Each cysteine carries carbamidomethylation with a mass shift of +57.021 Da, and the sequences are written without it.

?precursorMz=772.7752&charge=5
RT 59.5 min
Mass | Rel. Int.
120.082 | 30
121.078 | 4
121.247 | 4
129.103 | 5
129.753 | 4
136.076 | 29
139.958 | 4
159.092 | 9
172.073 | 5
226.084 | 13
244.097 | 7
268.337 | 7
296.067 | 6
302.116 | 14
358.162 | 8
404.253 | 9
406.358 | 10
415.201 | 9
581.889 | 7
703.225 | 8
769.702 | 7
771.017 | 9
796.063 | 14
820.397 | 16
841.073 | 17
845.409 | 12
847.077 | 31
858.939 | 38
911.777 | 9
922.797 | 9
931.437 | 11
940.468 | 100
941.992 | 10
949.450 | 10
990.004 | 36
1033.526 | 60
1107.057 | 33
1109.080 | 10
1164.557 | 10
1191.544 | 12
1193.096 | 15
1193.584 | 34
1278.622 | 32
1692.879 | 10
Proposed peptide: WDLEYLQENIGNGDFSVYSASTHKFLYYDEKK
Match probability: 0.90
Modifications: none
Mass error: +8.9 ppm
Share of listed intensity explained: 67%
Backbone bonds with an ion: 14 of 31
Taxon: Homo sapiens
Order not fixed by the main ion series: W1-D2, E4-L6, Q7-N9, G11-N12, S19-L26, Y27-D29, E30-K32
What each peak is:
- 120.082: imm(F)
- 129.103: y1-H2O
- 136.076: imm(Y)
- 159.092: imm(W)
- 172.073: GN internal
- 302.116: b2
- 358.162: DLE internal
- 404.253: y3
- 415.201: b3
- 820.397: b6
- 845.409: y6
- 858.939: y14 2+
- 931.437: b7-NH3
- 940.468: y15 2+
- 990.004: y16 2+
- 1033.526: y17 2+
- 1107.057: y18 2+
- 1164.557: y19 2+
- 1191.544: b9
- 1193.096: y20 2+
- 1278.622: y22 2+

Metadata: The sample was prepared from Homo sapiens. Digestion enzyme: trypsin. MS/MS fragmentation: HCD.